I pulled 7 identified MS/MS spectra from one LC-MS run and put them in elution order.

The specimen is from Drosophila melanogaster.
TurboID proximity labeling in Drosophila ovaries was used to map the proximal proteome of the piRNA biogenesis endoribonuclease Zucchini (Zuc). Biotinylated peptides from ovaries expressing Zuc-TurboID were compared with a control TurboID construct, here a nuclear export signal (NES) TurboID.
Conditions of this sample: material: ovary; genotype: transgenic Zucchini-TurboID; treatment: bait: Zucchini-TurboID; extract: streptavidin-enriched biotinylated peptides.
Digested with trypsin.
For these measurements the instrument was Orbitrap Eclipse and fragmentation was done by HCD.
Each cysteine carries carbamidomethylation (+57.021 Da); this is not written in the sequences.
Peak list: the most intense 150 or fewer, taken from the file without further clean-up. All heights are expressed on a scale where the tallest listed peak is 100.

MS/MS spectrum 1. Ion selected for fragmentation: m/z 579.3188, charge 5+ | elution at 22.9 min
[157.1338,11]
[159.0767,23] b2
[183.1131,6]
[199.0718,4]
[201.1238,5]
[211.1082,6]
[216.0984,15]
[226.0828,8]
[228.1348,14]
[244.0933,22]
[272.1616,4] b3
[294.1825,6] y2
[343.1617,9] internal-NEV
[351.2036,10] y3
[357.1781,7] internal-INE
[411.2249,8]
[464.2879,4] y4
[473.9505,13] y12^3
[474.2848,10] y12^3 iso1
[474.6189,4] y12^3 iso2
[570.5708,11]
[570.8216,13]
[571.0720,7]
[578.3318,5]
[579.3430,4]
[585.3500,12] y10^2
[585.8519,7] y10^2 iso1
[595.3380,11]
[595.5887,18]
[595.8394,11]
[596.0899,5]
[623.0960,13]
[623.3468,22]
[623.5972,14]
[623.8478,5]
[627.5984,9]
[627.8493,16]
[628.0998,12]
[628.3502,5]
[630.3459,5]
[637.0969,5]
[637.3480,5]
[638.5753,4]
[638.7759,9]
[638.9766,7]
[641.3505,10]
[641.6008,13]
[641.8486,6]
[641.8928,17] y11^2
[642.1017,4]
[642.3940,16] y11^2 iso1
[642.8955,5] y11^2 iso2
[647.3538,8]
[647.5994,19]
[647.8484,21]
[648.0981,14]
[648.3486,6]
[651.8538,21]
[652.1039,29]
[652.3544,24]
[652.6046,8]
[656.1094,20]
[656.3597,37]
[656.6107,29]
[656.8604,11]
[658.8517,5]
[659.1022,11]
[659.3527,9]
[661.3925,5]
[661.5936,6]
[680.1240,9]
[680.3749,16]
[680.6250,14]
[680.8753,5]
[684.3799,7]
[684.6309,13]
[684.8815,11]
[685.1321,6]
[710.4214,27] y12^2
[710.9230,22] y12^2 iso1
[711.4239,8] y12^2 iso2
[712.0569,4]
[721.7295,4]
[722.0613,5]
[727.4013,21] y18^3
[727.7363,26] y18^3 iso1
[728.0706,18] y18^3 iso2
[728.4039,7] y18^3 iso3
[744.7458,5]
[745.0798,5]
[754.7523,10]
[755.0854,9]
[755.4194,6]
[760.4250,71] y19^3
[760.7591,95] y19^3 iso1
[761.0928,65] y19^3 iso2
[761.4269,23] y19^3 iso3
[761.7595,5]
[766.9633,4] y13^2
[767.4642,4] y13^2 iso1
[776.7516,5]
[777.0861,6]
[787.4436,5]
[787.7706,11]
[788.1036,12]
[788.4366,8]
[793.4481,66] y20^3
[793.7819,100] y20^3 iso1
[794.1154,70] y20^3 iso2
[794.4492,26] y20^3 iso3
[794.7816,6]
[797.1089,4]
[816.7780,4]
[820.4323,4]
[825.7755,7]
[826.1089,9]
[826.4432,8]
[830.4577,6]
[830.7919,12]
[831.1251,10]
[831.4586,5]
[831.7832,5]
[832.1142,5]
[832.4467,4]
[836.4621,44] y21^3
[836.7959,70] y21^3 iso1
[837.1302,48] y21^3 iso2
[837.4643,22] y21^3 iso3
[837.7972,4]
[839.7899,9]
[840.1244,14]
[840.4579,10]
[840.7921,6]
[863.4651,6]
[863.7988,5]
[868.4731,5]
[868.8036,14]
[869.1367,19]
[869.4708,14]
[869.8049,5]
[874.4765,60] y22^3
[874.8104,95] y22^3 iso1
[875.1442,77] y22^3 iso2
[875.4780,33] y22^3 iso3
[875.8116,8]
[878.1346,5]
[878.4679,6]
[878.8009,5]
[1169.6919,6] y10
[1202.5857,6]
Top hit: SAINEVVTRECTIHLAKRVHNIGFK (very strong)
Precursor error: +0.8 ppm
Explained intensity: 55%

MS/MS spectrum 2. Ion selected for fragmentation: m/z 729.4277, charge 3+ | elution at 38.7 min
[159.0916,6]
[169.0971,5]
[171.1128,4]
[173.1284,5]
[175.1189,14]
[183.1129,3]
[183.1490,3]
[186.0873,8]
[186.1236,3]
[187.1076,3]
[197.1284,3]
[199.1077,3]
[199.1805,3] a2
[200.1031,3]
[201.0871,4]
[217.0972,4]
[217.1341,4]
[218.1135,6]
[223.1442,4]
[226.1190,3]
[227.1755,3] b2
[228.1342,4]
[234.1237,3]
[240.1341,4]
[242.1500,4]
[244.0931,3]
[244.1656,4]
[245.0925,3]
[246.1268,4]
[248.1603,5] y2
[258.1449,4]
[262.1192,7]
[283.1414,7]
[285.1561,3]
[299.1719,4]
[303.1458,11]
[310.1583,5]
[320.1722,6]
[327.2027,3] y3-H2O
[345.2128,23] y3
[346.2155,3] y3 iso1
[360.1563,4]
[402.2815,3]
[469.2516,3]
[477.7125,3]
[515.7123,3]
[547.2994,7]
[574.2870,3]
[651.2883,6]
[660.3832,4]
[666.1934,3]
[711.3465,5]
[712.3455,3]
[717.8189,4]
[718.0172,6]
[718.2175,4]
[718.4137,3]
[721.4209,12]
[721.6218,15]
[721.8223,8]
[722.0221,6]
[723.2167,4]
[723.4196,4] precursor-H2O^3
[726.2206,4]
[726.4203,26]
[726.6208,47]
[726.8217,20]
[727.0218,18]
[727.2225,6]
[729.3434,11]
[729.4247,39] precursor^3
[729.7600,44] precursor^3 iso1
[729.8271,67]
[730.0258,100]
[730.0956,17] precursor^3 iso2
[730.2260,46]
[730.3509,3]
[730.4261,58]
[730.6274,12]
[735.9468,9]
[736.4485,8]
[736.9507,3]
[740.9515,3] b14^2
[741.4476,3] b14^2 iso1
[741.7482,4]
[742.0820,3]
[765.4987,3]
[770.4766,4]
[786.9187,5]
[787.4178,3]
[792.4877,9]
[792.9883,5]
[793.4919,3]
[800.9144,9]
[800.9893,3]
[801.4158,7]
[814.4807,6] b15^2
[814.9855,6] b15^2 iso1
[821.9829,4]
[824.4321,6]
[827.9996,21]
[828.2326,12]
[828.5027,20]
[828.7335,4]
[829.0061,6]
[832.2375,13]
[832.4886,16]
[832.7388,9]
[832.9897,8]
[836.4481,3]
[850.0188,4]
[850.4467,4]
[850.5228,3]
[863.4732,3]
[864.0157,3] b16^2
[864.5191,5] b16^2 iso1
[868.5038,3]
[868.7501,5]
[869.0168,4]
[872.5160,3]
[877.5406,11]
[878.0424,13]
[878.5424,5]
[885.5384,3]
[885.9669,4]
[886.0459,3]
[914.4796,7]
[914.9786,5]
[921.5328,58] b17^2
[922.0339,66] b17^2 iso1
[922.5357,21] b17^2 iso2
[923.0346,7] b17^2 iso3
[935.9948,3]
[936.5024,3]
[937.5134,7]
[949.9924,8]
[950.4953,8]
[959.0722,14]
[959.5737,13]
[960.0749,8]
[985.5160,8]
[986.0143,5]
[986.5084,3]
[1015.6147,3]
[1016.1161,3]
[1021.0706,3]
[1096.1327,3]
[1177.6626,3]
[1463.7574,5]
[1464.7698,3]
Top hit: LIRQVATRLGISATFVDPTK (strong)
Precursor error: +1.4 ppm
Explained intensity: 23%

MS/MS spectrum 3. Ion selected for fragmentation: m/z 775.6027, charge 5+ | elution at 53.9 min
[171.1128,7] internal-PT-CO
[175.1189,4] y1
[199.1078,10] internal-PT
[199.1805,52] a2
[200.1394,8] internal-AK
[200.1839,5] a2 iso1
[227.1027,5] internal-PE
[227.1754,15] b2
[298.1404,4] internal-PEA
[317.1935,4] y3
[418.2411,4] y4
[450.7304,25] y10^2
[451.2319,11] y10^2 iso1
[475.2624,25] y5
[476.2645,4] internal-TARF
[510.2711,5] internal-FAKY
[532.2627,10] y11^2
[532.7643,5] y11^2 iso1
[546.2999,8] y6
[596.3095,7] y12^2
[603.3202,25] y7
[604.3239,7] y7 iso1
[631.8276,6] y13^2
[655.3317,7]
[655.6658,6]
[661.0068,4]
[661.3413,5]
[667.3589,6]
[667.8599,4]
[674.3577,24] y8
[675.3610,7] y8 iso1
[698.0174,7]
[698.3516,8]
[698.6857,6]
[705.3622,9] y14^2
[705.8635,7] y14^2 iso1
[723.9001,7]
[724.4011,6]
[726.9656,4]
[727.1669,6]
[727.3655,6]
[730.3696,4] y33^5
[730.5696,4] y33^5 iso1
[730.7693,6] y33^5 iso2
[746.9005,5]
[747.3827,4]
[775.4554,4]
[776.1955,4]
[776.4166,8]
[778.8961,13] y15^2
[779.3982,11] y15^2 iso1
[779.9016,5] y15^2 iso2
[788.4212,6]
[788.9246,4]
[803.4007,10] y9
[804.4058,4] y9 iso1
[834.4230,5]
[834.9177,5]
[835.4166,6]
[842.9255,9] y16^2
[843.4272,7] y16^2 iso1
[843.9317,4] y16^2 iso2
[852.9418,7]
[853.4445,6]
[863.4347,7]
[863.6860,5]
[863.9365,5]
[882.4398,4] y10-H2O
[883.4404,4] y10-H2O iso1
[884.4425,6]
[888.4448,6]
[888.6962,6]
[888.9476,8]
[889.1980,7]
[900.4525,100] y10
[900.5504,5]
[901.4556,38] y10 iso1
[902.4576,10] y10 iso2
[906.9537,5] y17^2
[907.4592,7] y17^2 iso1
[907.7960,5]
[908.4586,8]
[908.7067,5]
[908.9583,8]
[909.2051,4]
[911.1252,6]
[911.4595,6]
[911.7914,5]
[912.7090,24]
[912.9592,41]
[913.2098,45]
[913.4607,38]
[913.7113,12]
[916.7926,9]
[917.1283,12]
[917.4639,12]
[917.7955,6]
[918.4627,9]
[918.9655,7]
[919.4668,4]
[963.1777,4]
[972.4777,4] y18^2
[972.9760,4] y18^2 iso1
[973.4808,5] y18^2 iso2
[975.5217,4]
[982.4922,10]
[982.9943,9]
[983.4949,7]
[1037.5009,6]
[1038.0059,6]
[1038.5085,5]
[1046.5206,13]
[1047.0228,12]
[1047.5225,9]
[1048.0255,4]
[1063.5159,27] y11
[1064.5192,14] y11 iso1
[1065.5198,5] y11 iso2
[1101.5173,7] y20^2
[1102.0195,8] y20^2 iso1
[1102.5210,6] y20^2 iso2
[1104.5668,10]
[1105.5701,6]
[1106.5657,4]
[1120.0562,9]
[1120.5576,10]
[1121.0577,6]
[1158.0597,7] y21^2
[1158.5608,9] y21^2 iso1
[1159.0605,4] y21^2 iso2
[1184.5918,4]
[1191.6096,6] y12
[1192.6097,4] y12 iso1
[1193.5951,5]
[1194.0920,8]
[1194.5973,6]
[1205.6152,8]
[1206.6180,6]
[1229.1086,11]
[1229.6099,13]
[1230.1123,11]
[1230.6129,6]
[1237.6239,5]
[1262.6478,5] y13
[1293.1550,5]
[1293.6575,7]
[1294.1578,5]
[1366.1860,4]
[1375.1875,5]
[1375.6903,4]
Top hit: LIPTITARFSTETKLEEMQQFFAKYPEAGAGTAAR (very strong)
Precursor error: +0.0 ppm
Explained intensity: 48%

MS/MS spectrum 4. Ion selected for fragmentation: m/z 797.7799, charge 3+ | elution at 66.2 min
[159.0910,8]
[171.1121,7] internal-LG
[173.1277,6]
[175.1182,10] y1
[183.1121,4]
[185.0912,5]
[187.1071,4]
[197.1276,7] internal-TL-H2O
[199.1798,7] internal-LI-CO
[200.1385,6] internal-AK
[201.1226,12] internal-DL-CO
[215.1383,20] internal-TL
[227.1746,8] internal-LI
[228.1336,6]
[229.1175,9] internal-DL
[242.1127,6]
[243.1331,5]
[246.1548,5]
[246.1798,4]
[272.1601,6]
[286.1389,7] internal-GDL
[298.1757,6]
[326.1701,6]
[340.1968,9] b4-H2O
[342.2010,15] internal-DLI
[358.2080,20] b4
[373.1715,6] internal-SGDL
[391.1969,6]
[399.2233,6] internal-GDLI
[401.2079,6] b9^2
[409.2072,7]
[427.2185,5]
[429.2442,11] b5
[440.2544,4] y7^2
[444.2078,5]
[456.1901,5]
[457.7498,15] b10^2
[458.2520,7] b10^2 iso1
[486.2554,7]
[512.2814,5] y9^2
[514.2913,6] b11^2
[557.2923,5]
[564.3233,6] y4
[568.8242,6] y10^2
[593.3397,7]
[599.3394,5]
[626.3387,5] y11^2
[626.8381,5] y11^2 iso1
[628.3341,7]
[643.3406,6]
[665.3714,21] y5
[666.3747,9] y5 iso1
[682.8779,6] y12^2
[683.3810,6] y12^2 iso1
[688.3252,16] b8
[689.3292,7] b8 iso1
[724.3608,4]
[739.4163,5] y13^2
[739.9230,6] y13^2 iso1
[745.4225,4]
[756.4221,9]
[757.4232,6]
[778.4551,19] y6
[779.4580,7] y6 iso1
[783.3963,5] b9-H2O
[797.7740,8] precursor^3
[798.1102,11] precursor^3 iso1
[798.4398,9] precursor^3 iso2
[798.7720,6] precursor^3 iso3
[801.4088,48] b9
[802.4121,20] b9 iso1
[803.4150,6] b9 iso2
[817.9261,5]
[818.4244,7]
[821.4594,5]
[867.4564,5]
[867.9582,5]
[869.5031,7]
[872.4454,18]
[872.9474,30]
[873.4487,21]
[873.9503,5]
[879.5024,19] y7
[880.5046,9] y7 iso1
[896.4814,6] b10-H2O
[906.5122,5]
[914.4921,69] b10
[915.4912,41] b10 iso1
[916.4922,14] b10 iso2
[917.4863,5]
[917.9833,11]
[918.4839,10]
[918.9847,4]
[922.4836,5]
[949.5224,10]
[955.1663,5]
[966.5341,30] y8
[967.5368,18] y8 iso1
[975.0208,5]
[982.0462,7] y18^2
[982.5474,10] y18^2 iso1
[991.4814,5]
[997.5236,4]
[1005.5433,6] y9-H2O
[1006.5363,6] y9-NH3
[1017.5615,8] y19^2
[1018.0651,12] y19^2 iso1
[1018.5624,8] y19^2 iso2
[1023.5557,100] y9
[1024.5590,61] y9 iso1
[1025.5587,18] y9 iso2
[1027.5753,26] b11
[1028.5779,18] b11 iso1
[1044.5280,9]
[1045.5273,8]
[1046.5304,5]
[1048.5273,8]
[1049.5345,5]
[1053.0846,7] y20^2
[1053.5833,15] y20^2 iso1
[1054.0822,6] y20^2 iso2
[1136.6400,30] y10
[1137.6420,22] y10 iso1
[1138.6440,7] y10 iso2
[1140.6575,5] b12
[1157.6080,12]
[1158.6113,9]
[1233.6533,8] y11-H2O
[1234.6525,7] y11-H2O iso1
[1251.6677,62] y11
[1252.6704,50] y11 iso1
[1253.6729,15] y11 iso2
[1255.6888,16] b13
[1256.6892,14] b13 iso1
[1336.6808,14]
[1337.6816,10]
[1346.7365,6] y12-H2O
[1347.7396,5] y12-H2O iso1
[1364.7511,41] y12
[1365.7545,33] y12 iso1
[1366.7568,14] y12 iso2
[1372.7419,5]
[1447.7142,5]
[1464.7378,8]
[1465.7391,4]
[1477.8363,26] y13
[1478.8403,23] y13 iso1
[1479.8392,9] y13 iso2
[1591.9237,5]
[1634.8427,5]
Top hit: SAKAASGDLIIIDLGSTLTNFKR (very strong)
Precursor error: +0.4 ppm
Explained intensity: 75%
Likely interfering peptide: ELTTLTVAVQGSGWGWLGFNKK, 3+, precursor 798.09. Ions: 243.1331 [b2]; 593.3397 [y5]; 949.5224 [y8]; 1336.6808 [y12]; 1464.7378 [y13]; 1634.8427 [y15]

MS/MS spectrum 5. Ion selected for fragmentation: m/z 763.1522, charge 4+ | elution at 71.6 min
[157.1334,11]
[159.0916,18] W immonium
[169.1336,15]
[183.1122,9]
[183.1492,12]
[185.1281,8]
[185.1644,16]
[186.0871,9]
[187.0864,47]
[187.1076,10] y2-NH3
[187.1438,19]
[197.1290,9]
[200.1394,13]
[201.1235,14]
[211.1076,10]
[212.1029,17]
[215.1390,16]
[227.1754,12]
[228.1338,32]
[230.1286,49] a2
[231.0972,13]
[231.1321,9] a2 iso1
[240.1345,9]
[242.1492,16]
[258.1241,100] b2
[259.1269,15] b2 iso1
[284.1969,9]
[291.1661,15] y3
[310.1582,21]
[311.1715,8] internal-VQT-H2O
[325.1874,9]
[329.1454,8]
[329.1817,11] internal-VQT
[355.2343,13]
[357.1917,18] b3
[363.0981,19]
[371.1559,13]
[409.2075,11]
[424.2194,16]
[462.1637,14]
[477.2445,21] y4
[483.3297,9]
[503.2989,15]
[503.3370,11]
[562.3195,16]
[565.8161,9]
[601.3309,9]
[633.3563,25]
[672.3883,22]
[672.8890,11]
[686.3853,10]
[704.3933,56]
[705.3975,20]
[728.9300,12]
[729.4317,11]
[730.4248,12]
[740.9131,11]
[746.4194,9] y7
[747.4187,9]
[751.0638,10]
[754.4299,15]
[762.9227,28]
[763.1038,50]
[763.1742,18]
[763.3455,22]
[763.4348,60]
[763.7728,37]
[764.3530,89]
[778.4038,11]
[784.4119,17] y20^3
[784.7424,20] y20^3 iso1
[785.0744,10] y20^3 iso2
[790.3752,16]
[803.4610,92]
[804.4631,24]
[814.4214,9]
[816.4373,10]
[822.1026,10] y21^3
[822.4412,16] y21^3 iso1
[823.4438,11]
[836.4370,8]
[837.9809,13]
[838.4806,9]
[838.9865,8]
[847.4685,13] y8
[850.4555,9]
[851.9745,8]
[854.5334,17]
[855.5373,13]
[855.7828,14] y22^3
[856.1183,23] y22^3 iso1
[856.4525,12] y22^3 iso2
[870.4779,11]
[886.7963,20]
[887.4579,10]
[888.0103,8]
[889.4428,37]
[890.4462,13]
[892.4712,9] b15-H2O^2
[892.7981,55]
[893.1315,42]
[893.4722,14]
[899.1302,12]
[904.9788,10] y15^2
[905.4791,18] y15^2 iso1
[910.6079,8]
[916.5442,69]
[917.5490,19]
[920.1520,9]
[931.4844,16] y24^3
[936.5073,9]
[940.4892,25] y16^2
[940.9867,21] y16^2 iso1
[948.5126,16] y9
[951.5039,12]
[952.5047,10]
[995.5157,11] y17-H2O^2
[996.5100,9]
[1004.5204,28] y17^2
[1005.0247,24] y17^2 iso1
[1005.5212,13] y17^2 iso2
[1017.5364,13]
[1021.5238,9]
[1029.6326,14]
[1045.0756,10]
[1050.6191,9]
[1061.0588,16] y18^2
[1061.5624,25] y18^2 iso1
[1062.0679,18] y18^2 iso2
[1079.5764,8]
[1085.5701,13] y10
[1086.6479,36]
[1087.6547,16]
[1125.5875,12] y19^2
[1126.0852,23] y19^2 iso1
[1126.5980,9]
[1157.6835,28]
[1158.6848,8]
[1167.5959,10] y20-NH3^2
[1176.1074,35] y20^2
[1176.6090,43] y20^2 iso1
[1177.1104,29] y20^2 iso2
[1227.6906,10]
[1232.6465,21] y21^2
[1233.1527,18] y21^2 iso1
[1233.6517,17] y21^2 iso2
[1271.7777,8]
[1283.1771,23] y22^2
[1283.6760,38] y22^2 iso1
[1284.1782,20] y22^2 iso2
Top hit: AWVQTLTELQAYIRQYHTTGLVWSGK (very strong)
Precursor error: -0.8 ppm
Explained intensity: 35%
Likely interfering peptide: SDCVSKLVKIAGIIVAASGISAK, 3+, precursor 763.11. Ions: 363.0981 [b3]; 462.1637 [b4]; 562.3195 [y6]; 633.3563 [y7]; 704.3933 [y8]; 790.3752 [b7]; 803.4610 [y9]; 889.4428 [b8]; 916.5442 [y10]; 1017.5364 [b9]; 1029.6326 [y11]; 1086.6479 [y12]; 1157.6835 [y13]

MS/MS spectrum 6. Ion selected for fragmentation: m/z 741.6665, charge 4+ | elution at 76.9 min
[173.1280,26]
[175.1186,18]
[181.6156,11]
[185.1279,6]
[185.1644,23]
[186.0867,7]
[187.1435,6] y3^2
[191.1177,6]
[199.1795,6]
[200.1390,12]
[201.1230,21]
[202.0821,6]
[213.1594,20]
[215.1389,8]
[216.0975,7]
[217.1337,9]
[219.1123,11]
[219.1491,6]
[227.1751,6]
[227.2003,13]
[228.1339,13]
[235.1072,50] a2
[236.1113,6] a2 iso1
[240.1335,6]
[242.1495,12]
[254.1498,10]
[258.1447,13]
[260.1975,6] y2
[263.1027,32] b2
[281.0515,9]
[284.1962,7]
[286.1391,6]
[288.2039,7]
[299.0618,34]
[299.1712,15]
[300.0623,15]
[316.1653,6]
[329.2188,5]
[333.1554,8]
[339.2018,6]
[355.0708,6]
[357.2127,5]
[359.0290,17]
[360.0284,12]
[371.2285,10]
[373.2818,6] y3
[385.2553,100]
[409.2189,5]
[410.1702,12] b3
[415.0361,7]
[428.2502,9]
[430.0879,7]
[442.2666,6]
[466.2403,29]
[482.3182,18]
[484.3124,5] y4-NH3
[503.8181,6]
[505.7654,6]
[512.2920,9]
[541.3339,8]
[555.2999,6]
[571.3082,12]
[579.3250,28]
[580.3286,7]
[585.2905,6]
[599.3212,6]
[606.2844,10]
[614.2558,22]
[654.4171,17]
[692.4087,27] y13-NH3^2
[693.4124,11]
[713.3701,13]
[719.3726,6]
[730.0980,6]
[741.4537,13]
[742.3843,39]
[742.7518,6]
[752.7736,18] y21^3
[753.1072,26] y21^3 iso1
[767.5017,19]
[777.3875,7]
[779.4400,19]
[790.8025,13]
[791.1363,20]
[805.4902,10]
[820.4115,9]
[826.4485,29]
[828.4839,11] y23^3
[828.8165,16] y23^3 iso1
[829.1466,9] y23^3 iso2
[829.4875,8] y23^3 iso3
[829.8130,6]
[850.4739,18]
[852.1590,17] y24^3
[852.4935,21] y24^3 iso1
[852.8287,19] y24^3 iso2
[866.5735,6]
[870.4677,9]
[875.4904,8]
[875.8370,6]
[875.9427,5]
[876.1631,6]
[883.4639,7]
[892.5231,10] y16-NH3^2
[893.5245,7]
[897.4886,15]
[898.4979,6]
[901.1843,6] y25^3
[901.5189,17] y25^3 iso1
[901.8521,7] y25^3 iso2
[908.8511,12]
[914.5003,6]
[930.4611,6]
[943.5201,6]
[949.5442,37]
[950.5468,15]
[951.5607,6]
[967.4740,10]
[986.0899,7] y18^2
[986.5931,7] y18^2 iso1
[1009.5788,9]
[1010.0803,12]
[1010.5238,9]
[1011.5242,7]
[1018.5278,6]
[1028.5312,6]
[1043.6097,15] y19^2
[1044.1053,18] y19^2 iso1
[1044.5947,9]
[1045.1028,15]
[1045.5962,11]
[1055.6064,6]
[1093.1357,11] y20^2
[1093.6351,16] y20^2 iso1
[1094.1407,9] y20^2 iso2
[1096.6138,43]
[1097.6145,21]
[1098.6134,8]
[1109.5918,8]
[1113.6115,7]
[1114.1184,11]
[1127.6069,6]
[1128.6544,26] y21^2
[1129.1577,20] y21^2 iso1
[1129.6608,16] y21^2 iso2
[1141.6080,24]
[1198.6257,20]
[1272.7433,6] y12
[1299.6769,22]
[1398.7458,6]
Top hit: DFFANLAVDAVMRLKGSGELKSIQIIK (strong)
Precursor error: +1.9 ppm
Explained intensity: 25%

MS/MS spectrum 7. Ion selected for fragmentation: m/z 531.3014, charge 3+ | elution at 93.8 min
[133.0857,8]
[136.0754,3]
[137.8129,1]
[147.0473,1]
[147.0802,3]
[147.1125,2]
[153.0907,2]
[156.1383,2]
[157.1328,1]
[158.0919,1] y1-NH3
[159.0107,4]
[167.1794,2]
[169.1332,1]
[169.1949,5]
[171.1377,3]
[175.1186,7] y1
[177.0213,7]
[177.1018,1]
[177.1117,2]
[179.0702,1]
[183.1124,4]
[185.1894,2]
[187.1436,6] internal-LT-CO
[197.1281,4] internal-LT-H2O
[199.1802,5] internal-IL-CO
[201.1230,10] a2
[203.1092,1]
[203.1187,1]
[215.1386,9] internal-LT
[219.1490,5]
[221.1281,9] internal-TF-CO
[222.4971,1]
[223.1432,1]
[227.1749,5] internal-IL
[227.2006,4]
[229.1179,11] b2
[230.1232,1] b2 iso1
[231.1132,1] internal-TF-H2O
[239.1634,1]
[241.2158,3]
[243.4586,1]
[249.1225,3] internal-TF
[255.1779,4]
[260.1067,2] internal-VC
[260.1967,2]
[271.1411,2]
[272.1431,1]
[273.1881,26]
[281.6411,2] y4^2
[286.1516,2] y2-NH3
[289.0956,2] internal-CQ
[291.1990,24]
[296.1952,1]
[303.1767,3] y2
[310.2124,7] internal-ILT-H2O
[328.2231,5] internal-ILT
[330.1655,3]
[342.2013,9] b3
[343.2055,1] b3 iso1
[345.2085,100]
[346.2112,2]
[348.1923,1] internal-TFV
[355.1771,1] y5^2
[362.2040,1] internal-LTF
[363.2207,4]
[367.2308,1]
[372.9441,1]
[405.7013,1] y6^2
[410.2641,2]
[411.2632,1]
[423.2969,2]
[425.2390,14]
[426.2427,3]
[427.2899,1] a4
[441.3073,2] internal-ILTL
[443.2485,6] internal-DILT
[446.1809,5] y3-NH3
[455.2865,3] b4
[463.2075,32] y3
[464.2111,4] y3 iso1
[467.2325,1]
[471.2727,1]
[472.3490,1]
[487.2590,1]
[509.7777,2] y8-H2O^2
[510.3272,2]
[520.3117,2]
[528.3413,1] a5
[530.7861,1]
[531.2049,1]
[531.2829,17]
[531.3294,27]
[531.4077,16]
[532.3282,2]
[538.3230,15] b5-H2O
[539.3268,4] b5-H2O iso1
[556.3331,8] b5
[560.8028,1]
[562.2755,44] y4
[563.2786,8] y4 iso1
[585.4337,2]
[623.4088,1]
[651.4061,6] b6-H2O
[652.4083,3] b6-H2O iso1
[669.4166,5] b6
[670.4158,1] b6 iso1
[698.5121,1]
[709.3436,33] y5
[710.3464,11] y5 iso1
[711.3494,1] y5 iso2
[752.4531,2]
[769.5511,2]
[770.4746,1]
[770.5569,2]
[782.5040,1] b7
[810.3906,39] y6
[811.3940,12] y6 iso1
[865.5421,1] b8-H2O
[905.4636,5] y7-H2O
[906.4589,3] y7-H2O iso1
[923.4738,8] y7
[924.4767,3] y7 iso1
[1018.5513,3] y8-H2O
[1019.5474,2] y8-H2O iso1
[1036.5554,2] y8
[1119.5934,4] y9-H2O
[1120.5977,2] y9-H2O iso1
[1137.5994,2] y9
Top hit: LDILTLLTFVCQR (very strong)
Precursor error: +1.3 ppm
Explained intensity: 53%
Likely interfering peptide: YSNLTLQALLVLLK, 3+, precursor 530.33. Ions: 147.1125 [y1]; 260.1967 [y2]; 472.3490 [y4]; 585.4337 [y5]; 698.5121 [y6]; 769.5511 [y7]